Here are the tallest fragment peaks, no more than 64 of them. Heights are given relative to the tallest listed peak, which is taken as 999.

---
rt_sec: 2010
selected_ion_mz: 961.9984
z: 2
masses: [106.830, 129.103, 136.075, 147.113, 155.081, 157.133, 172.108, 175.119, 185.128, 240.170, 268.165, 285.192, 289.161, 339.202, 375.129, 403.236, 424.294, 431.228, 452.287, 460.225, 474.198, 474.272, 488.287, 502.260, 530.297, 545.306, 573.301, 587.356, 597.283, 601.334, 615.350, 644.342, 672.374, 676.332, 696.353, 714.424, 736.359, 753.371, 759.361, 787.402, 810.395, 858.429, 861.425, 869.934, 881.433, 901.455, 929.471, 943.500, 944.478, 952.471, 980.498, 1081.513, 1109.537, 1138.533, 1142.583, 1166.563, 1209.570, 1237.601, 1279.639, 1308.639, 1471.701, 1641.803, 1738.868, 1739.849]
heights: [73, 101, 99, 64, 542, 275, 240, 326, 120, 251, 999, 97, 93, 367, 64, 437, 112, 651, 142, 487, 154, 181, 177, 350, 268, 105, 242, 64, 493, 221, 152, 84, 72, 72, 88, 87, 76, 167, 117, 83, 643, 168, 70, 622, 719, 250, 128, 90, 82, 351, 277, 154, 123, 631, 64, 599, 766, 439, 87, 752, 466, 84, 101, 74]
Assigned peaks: [(175.12, "y1"), (289.16, "y2"), (460.23, "y4"), (597.28, "y5"), (696.35, "y6"), (753.37, "y7"), (810.40, "y8"), (881.43, "y9"), (980.50, "y10"), (1109.54, "y11"), (1166.56, "y12"), (1237.60, "y13"), (1308.64, "y14"), (1471.70, "y15"), (736.36, "y15(2+)"), (1641.80, "y17"), (1738.87, "y18"), (869.93, "y18(2+)"), (185.13, "b2"), (339.20, "b4"), (452.29, "b5"), (615.35, "b6"), (861.43, "y18-17(2+)"), (157.13, "a2"), (424.29, "a5"), (587.36, "a6"), (155.08, "int(PG)"), (268.17, "int(IPG)"), (431.23, "int(PGLY)"), (573.30, "int(PGLYAA)"), (136.08, "imm Y")]
Candidate: AIPGLYAAGEVAGGVHGNNR
How sure: 0.99
Mods: none
Backbone bonds with an ion: 17 of 19
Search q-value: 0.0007
Measured neutral mass: 1921.982 Da

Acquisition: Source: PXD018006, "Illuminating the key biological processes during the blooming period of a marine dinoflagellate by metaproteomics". Species: Prorocentrum donghaiense. Recorded for this sample: material: cells (field phytoplankton); setting: coastal sea, dinoflagellate bloom area; extract: tryptic peptides, high-pH reversed-phase fraction. Protein digestion was performed with trypsin. Which instrument and fragmentation? Q Exactive HF and HCD.